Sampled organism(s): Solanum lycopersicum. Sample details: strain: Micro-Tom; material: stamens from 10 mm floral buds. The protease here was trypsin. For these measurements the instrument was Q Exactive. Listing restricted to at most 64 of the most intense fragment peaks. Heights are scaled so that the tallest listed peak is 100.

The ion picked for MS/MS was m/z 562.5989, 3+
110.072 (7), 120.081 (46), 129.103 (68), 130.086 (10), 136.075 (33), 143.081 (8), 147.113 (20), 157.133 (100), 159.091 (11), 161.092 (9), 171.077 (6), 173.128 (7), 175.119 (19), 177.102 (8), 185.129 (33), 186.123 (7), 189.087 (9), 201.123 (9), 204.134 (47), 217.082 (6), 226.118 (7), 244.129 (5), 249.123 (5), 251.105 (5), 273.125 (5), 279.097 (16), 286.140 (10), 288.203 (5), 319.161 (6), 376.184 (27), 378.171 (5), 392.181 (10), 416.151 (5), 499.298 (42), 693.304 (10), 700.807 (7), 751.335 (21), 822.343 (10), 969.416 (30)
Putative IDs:
1. ALTSTDKFEMWGDGK | 99%
Molecular formula: C74H112N18O25S | Calculated mass: 1684.7767 Da | Precursor mass error: -1.1 ppm | Explained intensity: 71% | Backbone bonds with an ion: 9 of 14 | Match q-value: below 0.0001 | From protein: GDP-mannose 3',5'-epimerase (GME2, C6K2L0)
Identified fragments:
110.072 7 ?
120.081 46 Imm-F
129.103 68 y1-18
130.086 10 y1-17
136.075 33 ?
143.081 8 ?
147.113 20 y1
157.133 100 a2
159.091 11 Imm-W
161.092 9 TS-28 internal
171.077 6 TS-18 internal
173.128 7 ?
175.119 19 ?
177.102 8 ?
185.129 33 b2
186.123 7 y2-18
189.087 9 TS internal
201.123 9 ?
204.134 47 y2
217.082 6 TD internal
226.118 7 ?
244.129 5 DK internal
249.123 5 ?
251.105 5 ?
273.125 5 y5-17^2
279.097 16 ?
286.140 10 ?
288.203 5 ?
319.161 6 y3
376.184 27 y4
378.171 5 ?
392.181 10 ?
416.151 5 ?
499.298 42 ?
693.304 10 y6
700.807 7 y12^2
751.335 21 y13^2
822.343 10 y7
969.416 30 y8